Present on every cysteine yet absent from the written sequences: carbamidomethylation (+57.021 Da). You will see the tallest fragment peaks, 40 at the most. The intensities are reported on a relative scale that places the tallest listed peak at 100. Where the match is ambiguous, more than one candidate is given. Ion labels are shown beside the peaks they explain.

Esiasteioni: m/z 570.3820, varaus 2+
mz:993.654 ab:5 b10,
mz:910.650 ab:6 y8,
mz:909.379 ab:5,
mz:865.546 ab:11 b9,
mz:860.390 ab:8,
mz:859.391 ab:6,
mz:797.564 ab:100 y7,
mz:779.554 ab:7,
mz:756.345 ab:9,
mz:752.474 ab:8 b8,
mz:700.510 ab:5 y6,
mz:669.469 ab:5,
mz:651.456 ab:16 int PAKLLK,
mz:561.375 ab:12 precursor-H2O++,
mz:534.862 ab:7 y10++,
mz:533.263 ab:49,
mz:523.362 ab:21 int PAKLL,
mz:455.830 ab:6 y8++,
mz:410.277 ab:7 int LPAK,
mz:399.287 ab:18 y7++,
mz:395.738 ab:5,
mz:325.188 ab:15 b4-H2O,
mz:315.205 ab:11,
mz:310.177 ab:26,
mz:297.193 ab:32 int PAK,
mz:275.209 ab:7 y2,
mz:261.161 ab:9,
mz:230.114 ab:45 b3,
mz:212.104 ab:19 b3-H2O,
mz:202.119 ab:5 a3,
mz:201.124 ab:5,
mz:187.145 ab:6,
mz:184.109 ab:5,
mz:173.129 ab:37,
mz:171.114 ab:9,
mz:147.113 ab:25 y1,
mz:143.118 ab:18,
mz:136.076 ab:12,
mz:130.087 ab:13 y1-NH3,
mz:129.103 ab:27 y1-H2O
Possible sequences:
#1 AGTLPAKLLKK [0.99]
PTMs: none | Cleavages seen: 7 of 10 | Protein's organism: Homo sapiens | Order not shown by the fragments: G2-T3, A6-L8

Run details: organism=Homo sapiens. Protein digestion was performed with trypsin. Ion dissociation was performed by HCD.